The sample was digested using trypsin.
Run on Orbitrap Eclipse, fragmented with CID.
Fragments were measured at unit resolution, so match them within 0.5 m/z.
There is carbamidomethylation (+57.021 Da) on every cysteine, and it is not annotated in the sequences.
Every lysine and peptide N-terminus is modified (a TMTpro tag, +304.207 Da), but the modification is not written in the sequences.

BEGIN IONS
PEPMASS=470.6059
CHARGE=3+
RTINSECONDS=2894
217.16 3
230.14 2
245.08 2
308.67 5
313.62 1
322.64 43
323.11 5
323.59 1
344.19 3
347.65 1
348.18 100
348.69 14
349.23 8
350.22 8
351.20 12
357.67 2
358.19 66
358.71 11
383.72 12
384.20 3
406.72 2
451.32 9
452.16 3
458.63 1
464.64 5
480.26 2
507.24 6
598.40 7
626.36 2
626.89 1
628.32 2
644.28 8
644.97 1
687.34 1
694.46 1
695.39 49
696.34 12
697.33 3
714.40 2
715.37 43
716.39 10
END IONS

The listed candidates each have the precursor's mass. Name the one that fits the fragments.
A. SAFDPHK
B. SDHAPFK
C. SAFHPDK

Choose B, SDHAPFK. Matches among the b and y ions: 2 for A, 12 for B and 2 for C.

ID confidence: 0.99
Peaks accounted for: b3^2 322.64 | y3^2 348.18 | b4^2 358.19 | y4^2 383.72 | b5^2 406.72 | y1 451.32 | precursor-H2O^3 464.64 | b2 507.24 | y2 598.40 | b3 644.28 | y3 695.39 | y3 13C 696.34 | b4 715.37 | b4 13C 716.39